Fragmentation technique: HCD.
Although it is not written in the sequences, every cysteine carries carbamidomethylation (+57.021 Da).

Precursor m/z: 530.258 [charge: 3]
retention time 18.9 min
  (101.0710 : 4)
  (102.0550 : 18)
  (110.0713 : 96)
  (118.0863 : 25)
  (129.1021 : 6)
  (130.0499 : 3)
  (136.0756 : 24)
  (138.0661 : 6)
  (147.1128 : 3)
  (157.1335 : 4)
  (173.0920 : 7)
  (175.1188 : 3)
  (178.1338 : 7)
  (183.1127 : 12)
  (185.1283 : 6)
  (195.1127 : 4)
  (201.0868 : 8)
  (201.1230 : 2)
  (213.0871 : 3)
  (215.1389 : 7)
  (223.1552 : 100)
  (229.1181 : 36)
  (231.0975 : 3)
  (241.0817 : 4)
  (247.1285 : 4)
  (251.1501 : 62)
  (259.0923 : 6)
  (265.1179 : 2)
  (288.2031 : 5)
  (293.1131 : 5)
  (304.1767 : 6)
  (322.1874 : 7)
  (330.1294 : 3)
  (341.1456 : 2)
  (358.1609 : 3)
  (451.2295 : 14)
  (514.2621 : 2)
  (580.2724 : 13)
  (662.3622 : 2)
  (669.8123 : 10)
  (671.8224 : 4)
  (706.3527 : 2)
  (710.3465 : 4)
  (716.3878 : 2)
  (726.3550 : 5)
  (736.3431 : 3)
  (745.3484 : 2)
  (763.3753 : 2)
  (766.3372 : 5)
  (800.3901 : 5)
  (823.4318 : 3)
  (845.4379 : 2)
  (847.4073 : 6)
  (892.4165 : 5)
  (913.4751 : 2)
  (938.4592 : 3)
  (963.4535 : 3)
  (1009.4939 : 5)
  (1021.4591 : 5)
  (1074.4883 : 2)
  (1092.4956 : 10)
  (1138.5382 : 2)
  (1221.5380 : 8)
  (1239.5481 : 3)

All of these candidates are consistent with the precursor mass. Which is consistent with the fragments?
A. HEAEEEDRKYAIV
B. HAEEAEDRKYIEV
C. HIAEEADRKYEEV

Result: C, HIAEEADRKYEEV. The matched b and y ions number 3 for A, 5 for B and 15 for C.

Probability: 99%
Interpreted peaks: 102.0550 (E immonium); 110.0713 (H immonium); 118.0863 (y1); 136.0756 (Y immonium); 157.1335 (internal IA-CO); 173.0920 (internal AE-CO); 185.1283 (internal IA); 201.0868 (internal AE); 223.1552 (a2); 229.1181 (y2-H2O); 231.0975 (internal EE-CO); 241.0817 (internal EE-H2O); 247.1285 (y2); 251.1501 (b2); 259.0923 (internal EE); 265.1179 (internal YE-CO); 293.1131 (internal YE); 304.1767 (b3-H2O); 322.1874 (b3); 330.1294 (internal AEE); 358.1609 (y3-H2O); 451.2295 (b4); 580.2724 (b5); 669.8123 (y11++); 671.8224 (b11++); 726.3550 (y12++); 736.3431 (b12++); 766.3372 (b7); 823.4318 (y6); 938.4592 (y7); 1009.4939 (y8); 1138.5382 (y9)